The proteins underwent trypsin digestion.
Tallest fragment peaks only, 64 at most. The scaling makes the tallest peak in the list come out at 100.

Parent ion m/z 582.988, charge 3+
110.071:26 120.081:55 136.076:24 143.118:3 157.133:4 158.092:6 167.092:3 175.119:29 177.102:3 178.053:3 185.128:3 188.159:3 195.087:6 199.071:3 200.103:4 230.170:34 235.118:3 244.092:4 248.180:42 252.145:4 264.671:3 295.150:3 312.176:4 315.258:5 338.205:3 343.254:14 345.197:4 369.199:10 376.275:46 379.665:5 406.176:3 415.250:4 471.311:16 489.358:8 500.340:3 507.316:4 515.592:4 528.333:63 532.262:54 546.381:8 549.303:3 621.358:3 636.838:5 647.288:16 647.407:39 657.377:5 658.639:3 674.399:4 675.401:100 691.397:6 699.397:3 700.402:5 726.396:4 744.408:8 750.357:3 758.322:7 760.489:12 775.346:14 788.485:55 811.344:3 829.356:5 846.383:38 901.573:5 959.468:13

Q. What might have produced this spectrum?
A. [+229.1629]-LQGFIIAQDYGHR - 99%

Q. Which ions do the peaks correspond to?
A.
175.12,y1+
312.18,y2+
369.20,y3+
532.26,y4+
647.29,y5+
775.35,y6+
846.38,y7+
959.47,y8+
343.25,b1+
471.31,b2+
528.33,b3+
675.40,b4+
788.49,b5+
901.57,b6+
158.09,y1-NH3+
295.15,y2-NH3+
758.32,y6-NH3+
379.67,y6-NH3++
829.36,y7-NH3+
315.26,a1+
500.34,a3+
647.41,a4+
760.49,a5+
157.13,int. IA-CO
167.09,int. GH-CO
185.13,int. IA
195.09,int. GH
200.10,int. AQ
244.09,int. QD
110.07,H immonium
120.08,F immonium
136.08,Y immonium
230.17,cleaved tag

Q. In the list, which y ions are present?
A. y1, y2, y3, y4, y5, y6, y7 and y8.

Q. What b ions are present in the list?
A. b1, b2, b3, b4, b5 and b6.

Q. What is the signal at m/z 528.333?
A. m/z 528.333 represents b3+, namely the first 3 residues (LQG), charge 1+.

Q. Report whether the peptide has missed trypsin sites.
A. No site was missed.